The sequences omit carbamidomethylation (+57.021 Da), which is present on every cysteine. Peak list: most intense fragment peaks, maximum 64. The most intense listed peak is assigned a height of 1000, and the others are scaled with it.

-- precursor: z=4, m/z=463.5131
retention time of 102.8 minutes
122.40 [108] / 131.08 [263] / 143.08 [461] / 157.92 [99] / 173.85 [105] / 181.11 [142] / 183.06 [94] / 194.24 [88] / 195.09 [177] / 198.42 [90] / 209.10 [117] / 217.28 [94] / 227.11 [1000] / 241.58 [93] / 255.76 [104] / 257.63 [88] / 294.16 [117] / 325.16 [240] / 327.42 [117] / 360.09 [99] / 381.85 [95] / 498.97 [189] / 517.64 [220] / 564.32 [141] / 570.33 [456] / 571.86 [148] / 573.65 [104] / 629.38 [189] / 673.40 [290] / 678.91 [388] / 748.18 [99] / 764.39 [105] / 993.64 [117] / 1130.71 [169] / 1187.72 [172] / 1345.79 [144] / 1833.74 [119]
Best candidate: AASAGHVDIVRLLIAHHA, probable
Monoisotopic mass: 1850.0275 Da; Bond coverage: 6 of 17; Protein match: Ankyrin repeat domain-containing protein 17 isoform X1 (LOC113496677, A0A7E5VUF2); Species: Trichoplusia ni; Residues the ladder does not order: S3-A4, G5-H6, I9-H16, H17-A18
Fragment annotation: 227.11 [y2]; 143.08 [b2]; 570.33 [y16 3+]; 678.91 [y12 2+]; 517.64 [y14 3+]; 629.38 [y11 2+]; 195.09 [internal GH]; 571.86 [y10 2+]; 209.10 [y2-H2O]; 294.16 [internal GHV]

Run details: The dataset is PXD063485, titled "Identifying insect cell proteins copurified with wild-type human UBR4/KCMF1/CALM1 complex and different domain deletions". Material from Trichoplusia ni was analysed. Experimental condition: strain: High Five cells; material: purified recombinant human UBR4/KCMF1/CALM1 complex with copurified insect proteins; extract: HisTrap affinity and size-exclusion purification. Digestion of the proteins employed Asp-N. Acquisition details: instrument Orbitrap Exploris 480, fragmentation HCD.